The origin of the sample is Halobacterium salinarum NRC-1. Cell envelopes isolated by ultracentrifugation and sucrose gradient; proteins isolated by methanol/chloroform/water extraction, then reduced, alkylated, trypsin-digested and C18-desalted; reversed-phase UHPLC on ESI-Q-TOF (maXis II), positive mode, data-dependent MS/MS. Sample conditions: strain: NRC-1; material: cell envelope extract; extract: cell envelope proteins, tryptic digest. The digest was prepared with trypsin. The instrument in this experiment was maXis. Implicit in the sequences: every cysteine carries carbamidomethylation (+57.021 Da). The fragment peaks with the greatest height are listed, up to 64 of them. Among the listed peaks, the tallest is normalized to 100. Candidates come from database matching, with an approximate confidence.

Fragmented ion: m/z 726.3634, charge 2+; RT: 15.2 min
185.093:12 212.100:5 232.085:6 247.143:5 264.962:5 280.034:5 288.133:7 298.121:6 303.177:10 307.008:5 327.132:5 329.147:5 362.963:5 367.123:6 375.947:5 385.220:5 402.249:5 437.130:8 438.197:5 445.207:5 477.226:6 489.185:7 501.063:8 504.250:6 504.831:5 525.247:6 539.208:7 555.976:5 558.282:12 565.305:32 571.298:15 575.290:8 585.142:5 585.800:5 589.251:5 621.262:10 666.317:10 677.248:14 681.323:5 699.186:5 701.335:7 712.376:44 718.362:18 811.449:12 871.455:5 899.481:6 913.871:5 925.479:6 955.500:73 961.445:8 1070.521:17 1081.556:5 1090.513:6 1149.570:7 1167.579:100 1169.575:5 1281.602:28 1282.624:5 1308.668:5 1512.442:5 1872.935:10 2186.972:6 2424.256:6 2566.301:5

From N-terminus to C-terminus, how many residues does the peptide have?
A total of 13 residues.

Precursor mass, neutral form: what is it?
Using (m/z − 1.00728) × 2, the mass is 1450.712 Da.

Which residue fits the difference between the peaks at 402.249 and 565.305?
With a residue mass of 163.063, tyrosine (Y) matches the gap of 163.056.

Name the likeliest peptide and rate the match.
GLNPDGSVFYVQR
Chance of being right: 0.99

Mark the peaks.
- internal VF, 247.143
- y2, 303.177
- internal NPD, 327.132
- y3-NH3, 385.220
- y3, 402.249
- y4, 565.305
- y10-H2O++, 575.290
- y5, 712.376
- y6, 811.449
- y8, 955.500
- y9, 1070.521
- b11, 1149.570
- y10, 1167.579
- y11, 1281.602

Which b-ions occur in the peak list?
b11.

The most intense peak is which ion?
At m/z 1167.579: y10, corresponding to the last 10 residues (PDGSVFYVQR), charge 1+.

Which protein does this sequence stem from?
CARDB domain-containing protein (VNG_0001H, Q9HT04), residues 124 to 136.

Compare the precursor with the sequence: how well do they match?
A theoretical m/z of 726.3675 puts the error at -5.7 ppm.